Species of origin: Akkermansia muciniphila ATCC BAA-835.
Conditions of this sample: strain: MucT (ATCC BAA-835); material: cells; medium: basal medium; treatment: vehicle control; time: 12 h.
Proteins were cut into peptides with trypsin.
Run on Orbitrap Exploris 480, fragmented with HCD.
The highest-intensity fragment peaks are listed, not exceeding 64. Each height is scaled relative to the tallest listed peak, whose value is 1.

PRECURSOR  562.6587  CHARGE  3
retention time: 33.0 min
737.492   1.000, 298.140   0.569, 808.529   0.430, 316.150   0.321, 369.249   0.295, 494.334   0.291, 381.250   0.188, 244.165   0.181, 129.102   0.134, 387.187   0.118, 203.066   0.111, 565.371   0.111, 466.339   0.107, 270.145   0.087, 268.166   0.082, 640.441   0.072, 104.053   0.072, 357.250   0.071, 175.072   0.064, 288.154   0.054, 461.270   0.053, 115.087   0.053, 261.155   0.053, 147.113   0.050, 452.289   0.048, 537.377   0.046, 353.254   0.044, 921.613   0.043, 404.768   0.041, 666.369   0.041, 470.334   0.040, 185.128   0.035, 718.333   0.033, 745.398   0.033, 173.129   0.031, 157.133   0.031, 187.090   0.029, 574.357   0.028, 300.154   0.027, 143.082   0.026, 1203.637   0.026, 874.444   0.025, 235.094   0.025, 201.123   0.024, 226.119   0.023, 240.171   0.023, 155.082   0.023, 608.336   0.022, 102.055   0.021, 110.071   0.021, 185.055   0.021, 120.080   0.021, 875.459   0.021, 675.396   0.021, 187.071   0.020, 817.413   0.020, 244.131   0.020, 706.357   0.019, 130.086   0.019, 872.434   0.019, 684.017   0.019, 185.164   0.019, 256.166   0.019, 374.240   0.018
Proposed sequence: AALVKWVNETISINK [0.90]
PTMs: none; Formula: C77H128N20O22; Precursor mass error: +1.8 ppm; Explained intensity: 10%; Protein: Flavodoxin-like domain-containing protein (Amuc_1804, B2UN11); Residues: 164-178; Precursor neutral mass: 1684.954 Da
Explained peaks:
ion	m/z
y1	147.113
y2	261.155
y3	374.240
y4	461.270
y5	574.357
y10	1203.637
y11 2+	666.369
b2	143.082
b3	256.166
y1-H2O	129.102
y1-NH3	130.086
y2-NH3	244.131
a2	115.087
immonium E	102.055